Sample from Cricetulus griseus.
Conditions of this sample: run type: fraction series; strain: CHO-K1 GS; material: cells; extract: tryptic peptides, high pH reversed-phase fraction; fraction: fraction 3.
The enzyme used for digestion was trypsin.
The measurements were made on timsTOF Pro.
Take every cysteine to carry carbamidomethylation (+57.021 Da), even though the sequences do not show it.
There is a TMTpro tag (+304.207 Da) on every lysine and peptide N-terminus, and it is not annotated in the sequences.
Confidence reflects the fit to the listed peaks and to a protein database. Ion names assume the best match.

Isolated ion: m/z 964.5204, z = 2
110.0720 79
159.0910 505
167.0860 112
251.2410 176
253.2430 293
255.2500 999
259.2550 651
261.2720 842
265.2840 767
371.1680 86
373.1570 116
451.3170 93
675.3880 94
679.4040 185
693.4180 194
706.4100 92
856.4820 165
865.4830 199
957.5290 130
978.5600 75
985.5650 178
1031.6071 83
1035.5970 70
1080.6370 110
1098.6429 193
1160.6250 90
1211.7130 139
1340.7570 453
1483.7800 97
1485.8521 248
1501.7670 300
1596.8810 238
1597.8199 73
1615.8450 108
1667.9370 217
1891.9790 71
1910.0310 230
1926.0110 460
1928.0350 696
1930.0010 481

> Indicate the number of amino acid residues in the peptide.
The peptide is 15 residues long.

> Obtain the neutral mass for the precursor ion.
1927.026 Da, i.e. (m/z − 1.00728) × 2.

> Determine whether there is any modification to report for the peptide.
No, none.

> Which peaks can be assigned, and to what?
b6 at 985.5650, b7 +L at 1098.6429, b8 +L at 1211.7130, b9 +E at 1340.7570, b10^2+ +A at 706.4100, b12 +GQ at 1596.8810, b13 +A at 1667.9370, b7-H2O at 1080.6370, parent at 1928.0350, imm. H at 110.0720

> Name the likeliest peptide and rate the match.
{"IHSIETLLEAGQAQN": "99%"}